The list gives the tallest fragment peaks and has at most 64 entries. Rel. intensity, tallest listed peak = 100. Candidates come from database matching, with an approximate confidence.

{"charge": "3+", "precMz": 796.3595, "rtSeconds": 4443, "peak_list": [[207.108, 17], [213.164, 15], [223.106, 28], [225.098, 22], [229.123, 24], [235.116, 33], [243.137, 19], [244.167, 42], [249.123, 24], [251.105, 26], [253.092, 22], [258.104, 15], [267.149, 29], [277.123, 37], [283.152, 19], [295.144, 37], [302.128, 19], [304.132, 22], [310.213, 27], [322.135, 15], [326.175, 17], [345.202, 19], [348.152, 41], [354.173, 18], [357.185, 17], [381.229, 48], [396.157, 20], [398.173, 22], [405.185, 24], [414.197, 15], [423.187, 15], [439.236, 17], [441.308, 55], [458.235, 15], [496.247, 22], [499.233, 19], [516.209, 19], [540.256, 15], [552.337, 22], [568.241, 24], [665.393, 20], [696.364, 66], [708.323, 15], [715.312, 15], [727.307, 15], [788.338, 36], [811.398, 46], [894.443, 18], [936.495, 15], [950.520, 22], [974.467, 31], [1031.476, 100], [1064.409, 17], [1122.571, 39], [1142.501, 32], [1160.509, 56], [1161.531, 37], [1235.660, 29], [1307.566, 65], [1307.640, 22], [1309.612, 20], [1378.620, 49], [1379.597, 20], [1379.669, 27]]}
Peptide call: TAYSYFFEAFEGYDSIDHPK 99%
Calculated monoisotopic mass: 2386.0430 Da
Intensity explained: 39%
Cleavages seen: 11 of 19
Peaks accounted for: 1031.476 [y9], 696.364 [y6], 1307.566 [y11], 1160.509 [y10], 1378.620 [y12], 381.229 [y3], 811.398 [y7], 244.167 [y2], 348.152 [internal-FEA], 1142.501 [y10-H2O], 974.467 [y8], 405.185 [b4-H2O], 568.241 [b5-H2O], 496.247 [y4], 398.173 [internal-SYF], 715.312 [b6-H2O], 423.187 [b4]

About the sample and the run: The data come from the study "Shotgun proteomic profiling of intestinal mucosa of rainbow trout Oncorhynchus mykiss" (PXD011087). Species of origin: Oncorhynchus mykiss. Proteins were subjected to digestion with trypsin. Measured on TripleTOF 5600.